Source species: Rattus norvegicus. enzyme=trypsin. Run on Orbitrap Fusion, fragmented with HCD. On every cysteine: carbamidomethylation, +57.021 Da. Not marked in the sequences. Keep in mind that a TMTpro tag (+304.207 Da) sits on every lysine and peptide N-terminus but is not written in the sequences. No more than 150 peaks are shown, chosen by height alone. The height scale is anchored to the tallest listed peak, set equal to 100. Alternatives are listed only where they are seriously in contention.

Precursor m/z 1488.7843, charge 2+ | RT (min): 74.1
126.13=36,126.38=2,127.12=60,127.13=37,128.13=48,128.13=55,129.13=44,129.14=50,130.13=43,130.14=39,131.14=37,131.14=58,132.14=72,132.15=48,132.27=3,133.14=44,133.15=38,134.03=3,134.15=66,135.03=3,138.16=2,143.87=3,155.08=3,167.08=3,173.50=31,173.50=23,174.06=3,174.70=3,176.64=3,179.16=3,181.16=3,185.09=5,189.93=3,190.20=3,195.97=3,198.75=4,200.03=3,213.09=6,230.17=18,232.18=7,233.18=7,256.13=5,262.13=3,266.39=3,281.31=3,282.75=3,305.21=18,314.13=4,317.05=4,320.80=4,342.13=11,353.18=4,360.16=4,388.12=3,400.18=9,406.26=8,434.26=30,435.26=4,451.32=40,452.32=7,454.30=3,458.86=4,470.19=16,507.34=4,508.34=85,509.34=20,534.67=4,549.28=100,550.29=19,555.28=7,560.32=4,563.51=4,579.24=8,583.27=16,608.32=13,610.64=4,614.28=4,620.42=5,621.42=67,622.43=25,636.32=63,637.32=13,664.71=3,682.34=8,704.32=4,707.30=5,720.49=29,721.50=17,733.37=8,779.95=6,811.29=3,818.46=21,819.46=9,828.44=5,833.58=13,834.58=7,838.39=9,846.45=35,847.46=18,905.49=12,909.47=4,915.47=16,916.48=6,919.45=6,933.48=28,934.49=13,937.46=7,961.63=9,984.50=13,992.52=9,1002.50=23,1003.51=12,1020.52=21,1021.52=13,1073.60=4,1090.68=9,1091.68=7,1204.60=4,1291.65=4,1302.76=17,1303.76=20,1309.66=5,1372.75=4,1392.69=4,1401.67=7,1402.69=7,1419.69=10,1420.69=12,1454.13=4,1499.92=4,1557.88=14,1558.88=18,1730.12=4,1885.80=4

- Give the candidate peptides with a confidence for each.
  EDSPLSSPSSQPGTPDEQLVLGK
Probability correct: 0.99

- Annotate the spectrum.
  126.13 = tag reporter, 127.12 = tag reporter, 127.13 = tag reporter, 128.13 = tag reporter, 128.13 = tag reporter, 129.13 = tag reporter, 129.14 = tag reporter, 130.13 = tag reporter, 130.14 = tag reporter, 131.14 = tag reporter, 131.14 = tag reporter, 132.14 = tag reporter, 132.15 = tag reporter, 133.14 = tag reporter, 133.15 = tag reporter, 134.15 = tag reporter, 155.08 = internal-PG, 167.08 = internal-SP-H2O, 185.09 = internal-SP, 213.09 = internal-PD, 256.13 = internal-PGT, 305.21 = cleaved tag, 314.13 = internal-TPD, 342.13 = internal-PDE, 353.18 = internal-PGTP, 400.18 = internal-PSSQ, 406.26 = a1, 434.26 = b1, 435.26 = b1 isotope, 451.32 = y1, 452.32 = y1 isotope, 454.30 = internal-QLVL, 470.19 = internal-PDEQ, 508.34 = y2, 509.34 = y2 isotope, 549.28 = b2, 550.29 = b2 isotope, 583.27 = internal-PDEQL, 608.32 = a3, 621.42 = y3, 622.43 = y3 isotope, 636.32 = b3, 637.32 = b3 isotope, 682.34 = internal-PDEQLV, 720.49 = y4, 721.50 = y4 isotope, 733.37 = b4, 818.46 = a5, 819.46 = a5 isotope, 828.44 = b5-H2O, 833.58 = y5, 834.58 = y5 isotope, 846.45 = b5, 847.46 = b5 isotope, 905.49 = a6, 915.47 = b6-H2O, 916.48 = b6-H2O isotope, 933.48 = b6, 934.49 = b6 isotope, 961.63 = y6, 992.52 = a7, 1002.50 = b7-H2O, 1003.51 = b7-H2O isotope, 1020.52 = b7, 1021.52 = b7 isotope, 1090.68 = y7, 1091.68 = y7 isotope, 1204.60 = b9, 1302.76 = y9, 1303.76 = y9 isotope, 1401.67 = b11-H2O, 1402.69 = b11-H2O isotope, 1419.69 = b11, 1420.69 = b11 isotope, 1557.88 = y12, 1558.88 = y12 isotope

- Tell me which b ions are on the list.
  b1, b2, b3, b4, b5, b6, b7, b9 and b11.

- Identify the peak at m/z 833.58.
  That peak, m/z 833.58, is y5: the last 5 residues (LVLGK), charge 1+.